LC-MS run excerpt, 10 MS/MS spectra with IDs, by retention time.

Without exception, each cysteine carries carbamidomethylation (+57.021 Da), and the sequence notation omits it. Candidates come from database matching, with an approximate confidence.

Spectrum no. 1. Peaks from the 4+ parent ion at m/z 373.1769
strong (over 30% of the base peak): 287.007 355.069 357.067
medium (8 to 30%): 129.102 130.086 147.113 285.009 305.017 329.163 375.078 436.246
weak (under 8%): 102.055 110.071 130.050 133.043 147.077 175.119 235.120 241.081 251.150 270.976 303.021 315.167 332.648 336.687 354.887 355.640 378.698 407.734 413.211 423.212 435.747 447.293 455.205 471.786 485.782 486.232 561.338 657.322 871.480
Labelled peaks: y1 = 147.113 | y4 = 447.293 | y5 = 561.338 | b2 = 251.150 | b4 = 455.205 | y1-H2O = 129.102 | y1-NH3 = 130.086 | y6-H2O 2+ = 336.687 | Imm-E = 102.055 | Imm-H = 110.071 | Imm-C(cam) = 133.043
Call: IHM[Oxidation]GNCAENTAKK (strong, 90%)
Mods: oxidation on M3 | Chemical formula: C59H100N20O21S2 | Share of listed intensity explained: 17% | Organism: Mus musculus | Order taken from the database: I1-H2, M3-G4, N5-E8, T10-K12

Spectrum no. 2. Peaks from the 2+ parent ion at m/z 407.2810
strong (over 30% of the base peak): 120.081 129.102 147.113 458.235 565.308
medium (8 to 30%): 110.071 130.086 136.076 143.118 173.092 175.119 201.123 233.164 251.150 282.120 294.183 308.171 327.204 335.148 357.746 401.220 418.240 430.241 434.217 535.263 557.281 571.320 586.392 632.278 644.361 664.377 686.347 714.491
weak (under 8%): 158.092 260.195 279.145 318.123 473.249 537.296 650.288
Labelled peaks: y1 = 147.113 | y2 = 260.195 | y5 = 586.392 | y6 = 714.491 | y6 2+ = 357.746 | y1-H2O = 129.102 | y1-NH3 = 130.086
Call: VKNVLLK (strong, 90%)
Mods: none | Chemical formula: C38H72N10O9 | Share of listed intensity explained: 26% | Order taken from the database: N3-L5
Likely interfering peptide: TRAELDTVCR (3+, m/z 407.54): y1 = 175.119 | y2 = 335.148 | y3 = 434.217 | b4 = 458.235 | y4 = 535.263 | b5 = 571.320 | y5 = 650.288 | b6 = 686.347

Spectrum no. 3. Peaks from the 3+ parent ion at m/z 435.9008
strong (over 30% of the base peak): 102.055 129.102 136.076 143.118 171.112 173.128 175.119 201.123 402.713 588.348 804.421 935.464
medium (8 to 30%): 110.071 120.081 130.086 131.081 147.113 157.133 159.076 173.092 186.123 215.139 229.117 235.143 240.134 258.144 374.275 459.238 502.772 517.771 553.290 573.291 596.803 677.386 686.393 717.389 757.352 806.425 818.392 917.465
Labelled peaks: y3 = 374.275 | y6 = 677.386 | y7 = 806.425 | y8 = 935.464 | y9 2+ = 517.771 | y10 2+ = 553.290 | y11 2+ = 596.803 | b2 = 201.123 | a2 = 173.128 | int(SAV-H2O) = 240.134 | int(SAV) = 258.144 | Imm-E = 102.055
Call: LSAVEESTDKKV (very strong, 99%)
Mods: none | Chemical formula: C55H96N14O22 | Share of listed intensity explained: 29% | Organism: Mus musculus | Order taken from the database: S7-D9, K10-V12

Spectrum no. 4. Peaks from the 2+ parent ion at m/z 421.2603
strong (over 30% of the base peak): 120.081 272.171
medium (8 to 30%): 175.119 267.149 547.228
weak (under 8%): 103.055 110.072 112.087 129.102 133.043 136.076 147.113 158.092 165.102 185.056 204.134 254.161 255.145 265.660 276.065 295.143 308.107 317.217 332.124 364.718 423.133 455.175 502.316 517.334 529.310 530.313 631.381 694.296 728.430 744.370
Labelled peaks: y1 = 147.113 | y2 = 204.134 | y3 = 317.217 | y5 = 517.334 | y6 = 631.381 | y7 = 728.430 | y7 2+ = 364.718 | y1-H2O = 129.102
Call: LPNTVLGK (strong, 90%)
Mods: none | Chemical formula: C38H68N10O11 | Share of listed intensity explained: 6% | Organism: Mus musculus | Order taken from the database: T4-V5

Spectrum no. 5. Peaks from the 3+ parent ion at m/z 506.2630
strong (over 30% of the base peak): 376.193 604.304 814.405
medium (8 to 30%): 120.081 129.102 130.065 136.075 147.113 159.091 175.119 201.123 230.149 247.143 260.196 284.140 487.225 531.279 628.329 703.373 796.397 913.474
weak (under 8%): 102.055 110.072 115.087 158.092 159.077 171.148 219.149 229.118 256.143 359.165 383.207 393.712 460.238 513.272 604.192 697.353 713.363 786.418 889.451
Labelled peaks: y1 = 175.119 | y3 = 376.193 | y5 = 604.304 | y6 = 703.373 | y7 = 889.451 | b2 = 230.149 | b4 = 460.238 | b5 = 531.279 | b6 = 628.329 | b7 = 814.405 | b8 = 913.474 | y1-NH3 = 158.092 | y3-NH3 = 359.165 | y4-H2O = 487.225 | b5-H2O = 513.272 | b7-H2O = 796.397 | a7 = 786.418 | int(VE-CO) = 201.123 | int(VE) = 229.118 | int(PW-CO) = 256.143 | int(PW) = 284.140 | int(PWV) = 383.207 | Imm-E = 102.055 | Imm-W = 159.091
Call: TKTEAPWVVESNR (very strong, 99%)
Mods: none | Chemical formula: C66H105N19O22 | Share of listed intensity explained: 73% | Organism: Mus musculus | Order taken from the database: T1-K2, T3-E4, V9-E10, S11-N12

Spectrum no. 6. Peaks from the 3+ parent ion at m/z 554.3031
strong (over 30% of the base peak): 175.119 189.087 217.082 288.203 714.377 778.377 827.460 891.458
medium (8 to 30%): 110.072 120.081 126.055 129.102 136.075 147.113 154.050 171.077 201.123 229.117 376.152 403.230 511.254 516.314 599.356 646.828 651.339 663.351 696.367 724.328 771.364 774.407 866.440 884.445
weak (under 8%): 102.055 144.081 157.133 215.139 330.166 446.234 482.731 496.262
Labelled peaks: y1 = 175.119 | y6 = 771.364 | y7 = 884.445 | y8 2+ = 511.254 | y11 2+ = 646.828 | y12 2+ = 696.367 | y14 2+ = 774.407 | y7-H2O = 866.440 | Imm-E = 102.055 | Imm-H = 110.072
Call: LGVVTGLHLAEVCHR (strong, 90%)
Mods: only the fixed ones | Chemical formula: C72H121N23O20S | Share of listed intensity explained: 14% | Organism: Mus musculus | Order taken from the database: G2-V3, T5-L7, A10-H14

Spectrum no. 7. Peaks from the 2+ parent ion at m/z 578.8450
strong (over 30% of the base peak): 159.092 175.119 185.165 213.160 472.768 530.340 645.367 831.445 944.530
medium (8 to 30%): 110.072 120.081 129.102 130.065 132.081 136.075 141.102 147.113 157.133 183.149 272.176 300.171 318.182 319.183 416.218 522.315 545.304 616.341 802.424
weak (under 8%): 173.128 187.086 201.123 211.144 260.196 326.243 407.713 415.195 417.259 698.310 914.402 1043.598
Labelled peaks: y1 = 175.119 | y3 = 417.259 | y4 = 530.340 | y5 = 645.367 | y6 = 831.445 | y7 = 944.530 | y7 2+ = 472.768 | y8 = 1043.598 | b2 = 213.160 | b3 = 326.243 | y6-NH3 2+ = 407.713 | a2 = 185.165 | int(LW-CO) = 272.176 | int(LW) = 300.171 | int(LWD) = 415.195 | Imm-W = 159.092
Call: LVLWDINKR (very strong, 99%)
Mods: none | Chemical formula: C54H89N15O13 | Share of listed intensity explained: 69% | Organism: Mus musculus | Order taken from the database: N7-K8
Likely interfering peptide: ISAHSSDFSWAELQR (3+, m/z 578.61): b2 = 201.123 | y4 = 545.304 | y5 = 616.341 | b7 = 698.310 | y6 = 802.424

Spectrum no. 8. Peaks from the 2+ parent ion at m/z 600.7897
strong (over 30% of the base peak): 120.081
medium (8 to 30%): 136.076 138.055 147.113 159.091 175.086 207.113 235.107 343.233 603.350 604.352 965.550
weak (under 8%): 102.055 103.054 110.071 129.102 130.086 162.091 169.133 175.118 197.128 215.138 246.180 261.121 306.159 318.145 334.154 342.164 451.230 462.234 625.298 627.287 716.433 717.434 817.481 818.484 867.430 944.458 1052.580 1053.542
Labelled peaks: y1 = 147.113 | y3 = 462.234 | y4 = 625.298 | y6 = 867.430 | b2 = 334.154 | y1-H2O = 129.102 | y1-NH3 = 130.086 | a2 = 306.159 | Imm-E = 102.055 | Imm-F = 120.081 | Imm-Y = 136.076 | Imm-W = 159.091
Call: FWEIYWEK (very strong, 99%)
Mods: none | Chemical formula: C62H77N11O14 | Share of listed intensity explained: 45% | Organism: Mus musculus | Order taken from the database: F1-W2, E3-I4, W6-E7
Likely interfering peptide: FSFTLPYPVK (2+, m/z 599.83): b2 = 235.107 | y2 = 246.180 | y3 = 343.233 | y5 = 603.350 | y6 = 716.433 | y7 = 817.481

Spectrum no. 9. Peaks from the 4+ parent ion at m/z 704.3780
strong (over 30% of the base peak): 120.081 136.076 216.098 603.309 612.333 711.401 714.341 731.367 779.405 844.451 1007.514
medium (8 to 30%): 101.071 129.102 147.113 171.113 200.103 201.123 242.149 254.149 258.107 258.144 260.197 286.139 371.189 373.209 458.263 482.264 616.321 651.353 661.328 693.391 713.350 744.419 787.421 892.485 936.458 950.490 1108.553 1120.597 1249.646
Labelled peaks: y1 = 147.113 | y2 = 260.197 | y5 = 603.309 | y6 = 731.367 | y7 = 844.451 | y8 = 1007.514 | y9 = 1120.597 | y10 = 1249.646 | b2 = 171.113 | b3 = 258.144 | b5 = 458.263 | b7 = 612.333 | b8 = 711.401 | y1-H2O = 129.102 | y6-H2O = 713.350 | y6-NH3 = 714.341 | y10-H2O 2+ = 616.321 | b8-H2O = 693.391 | int(SL) = 201.123 | int(SQ) = 216.098 | int(QL) = 242.149 | int(PGV) = 254.149 | int(QE) = 258.107 | int(LDG) = 286.139 | int(LQE) = 371.189 | Imm-Q = 101.071 | Imm-Y = 136.076
Call: LGSLSPGVLDGLSQLQELYLQNNDLK (very strong, 99%)
Mods: none | Chemical formula: C124H204N32O42 | Share of listed intensity explained: 73% | Organism: Mus musculus | Order taken from the database: L1-G2, L4-S5, P6-G7, L9-Q16, N22-D24

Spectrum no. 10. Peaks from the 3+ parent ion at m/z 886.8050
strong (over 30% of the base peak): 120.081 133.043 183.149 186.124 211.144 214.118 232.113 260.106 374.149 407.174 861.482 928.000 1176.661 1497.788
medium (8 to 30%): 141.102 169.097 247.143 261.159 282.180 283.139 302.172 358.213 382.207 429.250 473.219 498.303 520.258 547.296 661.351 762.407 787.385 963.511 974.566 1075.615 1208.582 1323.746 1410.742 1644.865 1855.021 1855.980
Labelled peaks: y4 = 498.303 | y6 = 762.407 | y7 = 861.482 | y8 = 974.566 | y9 = 1075.615 | y10 = 1176.661 | y11 = 1323.746 | y12 = 1410.742 | y13 = 1497.788 | y14 = 1644.865 | y16 = 1855.021 | y16 2+ = 928.000 | y17 2+ = 963.511 | b2 = 214.118 | b3 = 374.149 | b4 = 473.219 | b7-NH3 = 787.385 | a2 = 186.124 | int(AP-CO) = 141.102 | int(AP) = 169.097 | int(PL-CO) = 183.149 | int(PL) = 211.144 | int(VC-CO) = 232.113 | int(VF) = 247.143 | int(VC) = 260.106 | int(FL) = 261.159 | int(LAP) = 282.180 | int(PLF) = 358.213 | int(CVF) = 407.174 | int(FLAP) = 429.250 | int(CVFL) = 520.258 | Imm-F = 120.081 | Imm-C(cam) = 133.043
Call: NVCVFLAPLFSSFTTIVTYHLTK (very strong, 99%)
Mods: only the fixed ones | Chemical formula: C126H192N28O33S | Share of listed intensity explained: 90% | Organism: Mus musculus | Order taken from the database: N1-V2, F5-L6, P8-L9, T18-Y19, H20-K23

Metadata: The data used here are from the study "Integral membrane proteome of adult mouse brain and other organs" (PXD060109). Source species: Mus musculus. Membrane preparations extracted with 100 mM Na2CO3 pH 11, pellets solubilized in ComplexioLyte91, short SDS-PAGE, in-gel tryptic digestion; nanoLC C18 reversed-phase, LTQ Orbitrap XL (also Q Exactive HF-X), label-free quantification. The sample: genotype: wild type; material: spleen; extract: integral membrane fraction (carbonate-extracted); time: adult. The digesting enzyme was trypsin.